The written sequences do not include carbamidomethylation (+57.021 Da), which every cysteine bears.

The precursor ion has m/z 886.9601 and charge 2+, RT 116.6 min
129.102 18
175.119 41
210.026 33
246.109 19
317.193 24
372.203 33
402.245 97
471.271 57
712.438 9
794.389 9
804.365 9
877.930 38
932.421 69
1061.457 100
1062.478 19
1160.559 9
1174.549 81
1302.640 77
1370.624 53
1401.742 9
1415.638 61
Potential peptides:
1) GKWVKIEGWEGADAAR (prob. 99%)
PTMs: none | Theoretical neutral mass: 1771.9006 Da | Error: +2.9 ppm | Protein match: Inorganic pyrophosphatase (ppa, Q88QF6) | Order not fixed by the main ion series: G1-W3, G8-D13
Annotated peaks:
129.102 18 n/a
175.119 41 y1
210.026 33 n/a
246.109 19 n/a
317.193 24 y3
372.203 33 b3
402.245 97 n/a
471.271 57 b4
712.438 9 n/a
794.389 9 n/a
804.365 9 n/a
877.930 38 n/a
932.421 69 y9
1061.457 100 y10
1062.478 19 n/a
1160.559 9 n/a
1174.549 81 y11
1302.640 77 y12
1370.624 53 n/a
1401.742 9 n/a
1415.638 61 n/a

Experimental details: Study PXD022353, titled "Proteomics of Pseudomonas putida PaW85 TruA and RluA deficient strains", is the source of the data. The sample analysed here came from Pseudomonas putida KT2440. The sample: strain: PaW85 (KT2440 isogenic); material: whole cells; genotype: rluA deletion; medium: M9 glucose + casamino acids; time: mid-log phase. Digested with trypsin. MS instrument: LTQ Orbitrap XL.